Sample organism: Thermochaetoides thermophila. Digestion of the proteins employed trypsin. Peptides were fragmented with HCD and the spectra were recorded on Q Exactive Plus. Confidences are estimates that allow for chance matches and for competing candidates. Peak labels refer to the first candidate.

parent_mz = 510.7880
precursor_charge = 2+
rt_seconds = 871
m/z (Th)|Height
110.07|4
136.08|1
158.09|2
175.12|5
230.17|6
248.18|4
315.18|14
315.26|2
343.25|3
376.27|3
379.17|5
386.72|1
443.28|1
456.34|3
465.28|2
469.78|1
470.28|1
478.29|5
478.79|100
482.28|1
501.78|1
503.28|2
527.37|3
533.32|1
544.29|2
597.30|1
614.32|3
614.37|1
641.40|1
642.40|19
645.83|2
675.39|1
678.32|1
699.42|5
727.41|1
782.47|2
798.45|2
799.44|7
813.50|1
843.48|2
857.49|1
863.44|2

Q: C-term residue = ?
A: Arginine (R).

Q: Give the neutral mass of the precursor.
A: That works out to 1019.561 Da: (m/z − 1.00728) × 2.

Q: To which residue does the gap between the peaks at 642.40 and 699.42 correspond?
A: For a gap of 57.02, the match is glycine (G), with residue mass 57.02.

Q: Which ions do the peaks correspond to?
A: 175.12 = y_1+, 379.17 = y_3+, 678.32 = y_6+, 343.25 = b_1+, 456.34 = b_2+, 527.37 = b_3+, 642.40 = b_4+, 699.42 = b_5+, 158.09 = y_1-NH3+, 315.18 = y_3-CH4SO+, 614.32 = y_6-CH4SO+, 315.26 = a_1+, 478.79 = precursor-CH4SO++, 501.78 = precursor-H2O++, 230.17 = intact tag

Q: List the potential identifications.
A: [+229.1629]-LLADGM[+15.9949]R (prob. 99%)

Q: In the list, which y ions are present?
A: y1, y3 and y6.

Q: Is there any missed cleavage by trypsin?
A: No, none.

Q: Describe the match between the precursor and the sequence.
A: m/z (calc) = 510.7891; error = -2.2 ppm.

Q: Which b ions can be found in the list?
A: b1, b2, b3, b4 and b5.